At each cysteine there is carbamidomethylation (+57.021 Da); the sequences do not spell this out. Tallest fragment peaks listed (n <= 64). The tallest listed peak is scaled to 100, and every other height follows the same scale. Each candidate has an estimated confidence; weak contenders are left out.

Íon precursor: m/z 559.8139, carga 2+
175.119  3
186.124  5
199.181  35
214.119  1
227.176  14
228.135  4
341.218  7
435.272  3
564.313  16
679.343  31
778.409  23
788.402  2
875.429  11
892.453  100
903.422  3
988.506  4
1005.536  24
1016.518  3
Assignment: ILNVDEFLR (0.99)
Modified residues: none | Formula: C51H83N13O15 | Mass error: +0.1 ppm | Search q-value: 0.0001 | Stretches of unproven order: F7-L8
Labelled peaks: 892.453 = y7, 199.181 = a2, 679.343 = y5, 1005.536 = y8, 778.409 = y6, 564.313 = y4, 227.176 = b2, 875.429 = y7-NH3, 341.218 = b3, 186.124 = internal-NV-CO, 228.135 = internal-LN, 988.506 = y8-NH3, 175.119 = y1, 435.272 = y3, 214.119 = internal-NV

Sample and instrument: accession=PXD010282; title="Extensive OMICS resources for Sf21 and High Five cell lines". Species in the dataset: Spodoptera frugiperda and Trichoplusia ni. The sample: strain: High Five; material: cells; extract: tryptic peptides, high pH reversed-phase prefractionated; method: MaxQuant Andromeda peak list, HCD FTMS. Cleavage enzyme: trypsin. Processing: isotope clusters collapsed and converted to charge 1; other peaks left as measured.